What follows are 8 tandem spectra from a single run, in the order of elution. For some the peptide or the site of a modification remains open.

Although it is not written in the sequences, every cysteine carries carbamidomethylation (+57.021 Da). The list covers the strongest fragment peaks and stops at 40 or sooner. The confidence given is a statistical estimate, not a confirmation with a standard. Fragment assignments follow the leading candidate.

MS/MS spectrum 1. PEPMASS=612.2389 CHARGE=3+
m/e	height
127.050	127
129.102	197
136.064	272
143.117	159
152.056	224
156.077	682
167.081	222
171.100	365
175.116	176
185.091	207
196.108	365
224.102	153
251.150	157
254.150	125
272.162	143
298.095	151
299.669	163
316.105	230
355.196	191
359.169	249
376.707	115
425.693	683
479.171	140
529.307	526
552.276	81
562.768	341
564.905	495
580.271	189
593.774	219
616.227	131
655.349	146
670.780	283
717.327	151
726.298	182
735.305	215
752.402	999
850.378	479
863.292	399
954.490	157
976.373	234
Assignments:
* 156.077 = y1
* 316.105 = y2
* 479.171 = y3
* 616.227 = y4
* 863.292 = y6
* 976.373 = y7
* 670.780 = y11^2
* 735.305 = y12^2
* 298.095 = y2-18
* 726.298 = y12-18^2
Proposed peptide: TS(ph)PEGGIHLSCHYCH (fairly confident); T(ph)SPEGGIHLSCHYCH (doubtful)
The doubt is over which residue is modified.
Modified residues: phosphorylation on S2
Observed mass: 1833.695 Da
Order taken from the database: T1-P3, G5-H8, S10-C11

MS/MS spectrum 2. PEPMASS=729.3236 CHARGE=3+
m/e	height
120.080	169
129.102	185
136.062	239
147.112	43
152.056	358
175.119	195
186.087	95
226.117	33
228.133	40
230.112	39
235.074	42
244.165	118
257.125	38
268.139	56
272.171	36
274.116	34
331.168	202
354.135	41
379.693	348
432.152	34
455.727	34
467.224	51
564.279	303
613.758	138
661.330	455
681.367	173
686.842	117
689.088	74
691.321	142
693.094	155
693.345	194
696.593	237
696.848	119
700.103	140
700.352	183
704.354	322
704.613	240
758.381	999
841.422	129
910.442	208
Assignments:
* 175.119 = y1
* 467.224 = y3
* 564.279 = y4
* 661.330 = y5
* 331.168 = y5^2
* 758.381 = y6
* 379.693 = y6^2
* 841.422 = y7-98
* 186.087 = int QG
* 228.133 = int GAV
* 235.074 = int SM(ox)
* 257.125 = int QGA
Proposed peptide: LSM(ox)SQGAVANANST(ph)PPPYER (leaning); LSM(ox)SQGAVANANS(ph)TPPPYER (doubtful)
The doubt is over which residue is modified.
Observed mass: 2184.949 Da

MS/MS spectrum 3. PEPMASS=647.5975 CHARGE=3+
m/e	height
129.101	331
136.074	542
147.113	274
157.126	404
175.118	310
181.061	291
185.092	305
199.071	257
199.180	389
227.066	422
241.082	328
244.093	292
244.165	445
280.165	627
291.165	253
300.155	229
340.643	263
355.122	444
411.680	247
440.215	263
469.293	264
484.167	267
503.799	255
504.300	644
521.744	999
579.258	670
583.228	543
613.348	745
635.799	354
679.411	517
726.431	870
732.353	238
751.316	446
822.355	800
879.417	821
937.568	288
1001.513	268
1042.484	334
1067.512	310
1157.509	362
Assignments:
* 147.113 = y1
* 291.165 = y3
* 129.101 = y1-18
* 732.353 = y7-98
* 879.417 = y8-98
* 440.215 = y8-98^2
* 1042.484 = y9-98
* 521.744 = y9-98^2
* 1157.509 = y10-98
* 579.258 = y10-98^2
* 635.799 = y11-98^2
* 227.066 = b2-18
* 355.122 = b3-18
* 484.167 = b4-18
* 300.155 = int ALD
* 136.074 = immonium Y
Proposed peptide: EDQEALDYFS(ph)DKESGK (leaning); EDQEALDYFSDKES(ph)GK (doubtful)
The doubt is over which residue is modified.
Observed mass: 1939.771 Da

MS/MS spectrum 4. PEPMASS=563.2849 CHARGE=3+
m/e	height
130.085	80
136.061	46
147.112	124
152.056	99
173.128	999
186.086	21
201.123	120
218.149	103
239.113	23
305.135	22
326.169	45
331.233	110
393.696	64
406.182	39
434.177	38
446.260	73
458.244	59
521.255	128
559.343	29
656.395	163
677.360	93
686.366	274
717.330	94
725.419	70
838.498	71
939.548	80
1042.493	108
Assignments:
* 147.112 = y1
* 218.149 = y2
* 331.233 = y3
* 446.260 = y4
* 559.343 = y5
* 656.395 = y6
* 201.123 = b2
* 130.085 = y1-17
* 725.419 = y7-98
* 838.498 = y8-98
* 939.548 = y9-98
* 173.128 = a2
* 186.086 = int QG
* 239.113 = int HT
* 326.169 = int PLD
Proposed peptide: SIQGQHTIS(ph)PLDLAK (confident)
Modified residues: phosphorylation on S9
Observed mass: 1686.833 Da
Order taken from the database: S1-I2, Q3-S9

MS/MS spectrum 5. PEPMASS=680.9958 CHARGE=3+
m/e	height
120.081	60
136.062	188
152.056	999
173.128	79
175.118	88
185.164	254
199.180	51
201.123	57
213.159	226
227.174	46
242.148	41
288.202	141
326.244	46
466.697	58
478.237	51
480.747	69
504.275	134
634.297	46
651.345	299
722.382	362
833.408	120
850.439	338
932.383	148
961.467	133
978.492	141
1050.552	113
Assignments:
* 175.118 = y1
* 288.202 = y2
* 504.275 = y4
* 651.345 = y5
* 722.382 = y6
* 850.439 = y7
* 978.492 = y8
* 201.123 = b2
* 833.408 = y7-17
* 961.467 = y8-17
* 480.747 = y8-18^2
* 478.237 = b5-98
* 932.383 = b9-18
* 466.697 = b9-18^2
* 173.128 = a2
* 242.148 = int LQ
* 120.081 = immonium F
Proposed peptide: LSHS(ph)ASSLSLQQAFSELR (tentative); LSHSASS(ph)LSLQQAFSELR (doubtful); LSHSAS(ph)SLSLQQAFSELR (doubtful); LS(ph)HSASSLSLQQAFSELR (doubtful)
The doubt is over which residue is modified.
Observed mass: 2039.966 Da

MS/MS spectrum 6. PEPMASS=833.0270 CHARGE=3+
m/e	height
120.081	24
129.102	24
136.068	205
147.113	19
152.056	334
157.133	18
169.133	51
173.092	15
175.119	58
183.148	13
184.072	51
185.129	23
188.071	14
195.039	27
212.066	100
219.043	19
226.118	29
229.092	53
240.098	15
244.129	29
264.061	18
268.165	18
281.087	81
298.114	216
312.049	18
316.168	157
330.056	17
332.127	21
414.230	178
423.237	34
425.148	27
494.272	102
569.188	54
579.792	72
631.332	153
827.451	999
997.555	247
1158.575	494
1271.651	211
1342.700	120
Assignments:
* 175.119 = y1
* 423.237 = y3
* 494.272 = y4
* 631.332 = y5
* 316.168 = y5^2
* 827.451 = y7
* 414.230 = y7^2
* 997.555 = y9
* 229.092 = b2
* 212.066 = b2-17
* 298.114 = b3-98
* 157.133 = int AI-28
* 173.092 = int TA
* 185.129 = int AI
* 226.118 = int TAA-18
* 244.129 = int TAA
* 268.165 = int GLP
* 425.148 = int YTC
* 120.081 = immonium F
Proposed peptide: NNS(ph)YTCYTAAICGLPVHATFR selected as M+1 (tentative); NNSYTCYT(ph)AAICGLPVHATFR selected as M+1 (doubtful); NNSYT(ph)CYTAAICGLPVHATFR selected as M+1 (doubtful); NNSY(ph)TCYTAAICGLPVHATFR selected as M+1 (doubtful)
The doubt is over which residue is modified.
Observed mass: 2496.059 Da (M+1 peak)

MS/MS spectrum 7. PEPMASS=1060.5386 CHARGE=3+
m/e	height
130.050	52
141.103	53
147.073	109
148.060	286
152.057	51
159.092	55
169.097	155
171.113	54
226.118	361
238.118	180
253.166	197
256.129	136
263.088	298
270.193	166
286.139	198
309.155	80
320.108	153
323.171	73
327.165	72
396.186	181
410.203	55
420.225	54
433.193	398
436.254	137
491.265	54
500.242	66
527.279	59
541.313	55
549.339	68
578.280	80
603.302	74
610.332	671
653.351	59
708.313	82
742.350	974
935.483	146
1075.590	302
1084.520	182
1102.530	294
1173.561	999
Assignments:
* 148.060 = y1
* 263.088 = y2
* 320.108 = y3
* 433.193 = y4
* 603.302 = y6
* 270.193 = b2
* 541.313 = b5
* 708.313 = b6
* 1102.530 = b10
* 1173.561 = b11
* 130.050 = y1-18
* 253.166 = b2-17
* 610.332 = b6-98
* 1084.520 = b10-18
* 1075.590 = b11-98
* 578.280 = b11-18^2
* 141.103 = int AP-28
* 169.097 = int AP
* 171.113 = int VA
* 226.118 = int PQ
* 238.118 = int PAS-18
* 256.129 = int PAS
* 286.139 = int LGD
* 323.171 = int PQP
* 327.165 = int APAS
* 436.254 = int LPQP
* 527.279 = int PASASL
* 549.339 = int PQPIL
Proposed peptide: IRPSSS(ph)PPTVAPASASLPQPILSNQGILGDE (leaning); IRPSS(ph)SPPTVAPASASLPQPILSNQGILGDE (doubtful); IRPS(ph)SSPPTVAPASASLPQPILSNQGILGDE (doubtful)
The doubt is over which residue is modified.
Observed mass: 3178.594 Da

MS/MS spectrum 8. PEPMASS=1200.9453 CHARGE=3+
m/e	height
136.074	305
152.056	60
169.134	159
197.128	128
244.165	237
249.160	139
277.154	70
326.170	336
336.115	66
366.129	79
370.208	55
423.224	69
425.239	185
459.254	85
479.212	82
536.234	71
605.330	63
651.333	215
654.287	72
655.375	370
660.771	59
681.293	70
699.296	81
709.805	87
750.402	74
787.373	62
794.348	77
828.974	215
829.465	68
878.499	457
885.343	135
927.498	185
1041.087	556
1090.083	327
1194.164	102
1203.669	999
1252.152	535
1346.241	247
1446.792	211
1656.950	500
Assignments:
* 244.165 = y2
* 459.254 = y5
* 655.375 = y7
* 927.498 = y18^2
* 1090.083 = y21^2
* 277.154 = b2
* 479.212 = b4
* 699.296 = b6
* 370.208 = y4-18
* 1446.792 = y15-98
* 1656.950 = y17-98
* 828.974 = y17-98^2
* 878.499 = y18-98^2
* 1041.087 = y21-98^2
* 1203.669 = y24-98^2
* 1346.241 = y27-98^2
* 249.160 = a2
* 169.134 = int VP-28
* 197.128 = int VP
* 326.170 = int EVP
* 336.115 = int DYG
* 366.129 = int YSD
* 423.224 = int PVEP
* 425.239 = int EVPV
* 651.333 = int PVEPLD
* 136.074 = immonium Y
Proposed peptide: LYSDYGIGEVPVEPLDVPLPSTIRPAS(ph)PVAGSPK (leaning); LYSDYGIGEVPVEPLDVPLPS(ph)TIRPASPVAGSPK (doubtful)
The doubt is over which residue is modified.
Observed mass: 3599.814 Da

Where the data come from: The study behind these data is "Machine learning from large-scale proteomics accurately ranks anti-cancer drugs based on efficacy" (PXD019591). Organism: Homo sapiens. Conditions of this sample: material: cancer cell line. Digestion: trypsin. Instrument for these spectra: Q Exactive Plus.